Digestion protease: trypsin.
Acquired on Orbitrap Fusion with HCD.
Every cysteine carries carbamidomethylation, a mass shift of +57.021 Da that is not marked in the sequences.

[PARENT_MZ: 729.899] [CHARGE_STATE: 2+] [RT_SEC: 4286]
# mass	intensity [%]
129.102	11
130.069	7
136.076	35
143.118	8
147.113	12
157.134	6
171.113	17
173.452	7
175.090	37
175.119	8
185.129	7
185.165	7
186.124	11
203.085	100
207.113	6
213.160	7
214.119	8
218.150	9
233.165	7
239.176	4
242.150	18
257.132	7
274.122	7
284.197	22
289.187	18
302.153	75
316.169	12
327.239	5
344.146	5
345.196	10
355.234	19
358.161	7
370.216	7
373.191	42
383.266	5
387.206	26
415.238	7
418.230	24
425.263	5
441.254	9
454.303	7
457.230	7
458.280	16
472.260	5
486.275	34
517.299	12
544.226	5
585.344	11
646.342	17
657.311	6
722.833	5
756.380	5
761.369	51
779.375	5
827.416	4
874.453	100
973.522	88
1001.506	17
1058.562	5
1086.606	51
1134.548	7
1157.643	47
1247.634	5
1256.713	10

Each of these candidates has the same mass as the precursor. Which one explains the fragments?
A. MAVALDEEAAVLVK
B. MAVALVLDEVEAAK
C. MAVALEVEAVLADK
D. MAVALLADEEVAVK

B, i.e. MAVALVLDEVEAAK. Matches among the b and y ions: 9 for A, 17 for B, 9 for C and 9 for D.

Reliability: 99%
Fragment matches: 203.085: b2, 874.453: y8, 973.522: y9, 302.153: b3, 761.369: y7, 1086.606: y10, 1157.643: y11, 373.191: b4, 175.090: a2, 486.275: b5, 418.230: y4, 284.197: int VAL, 355.234: int AVAL, 289.187: y3, 242.150: int AVA, 171.113: int AV, 646.342: y6, 458.280: a5, 517.299: y5, 147.113: y1, 585.344: b6, 129.102: y1-H2O, 1256.713: y12, 345.196: a4, 218.150: y2, 143.118: int AV-CO, 457.230: int VLDE, 185.129: int AL, 185.165: int LV-CO, 358.161: int LDE, 213.160: int LV, 157.134: int AL-CO, 383.266: int VALV, 344.146: int DEV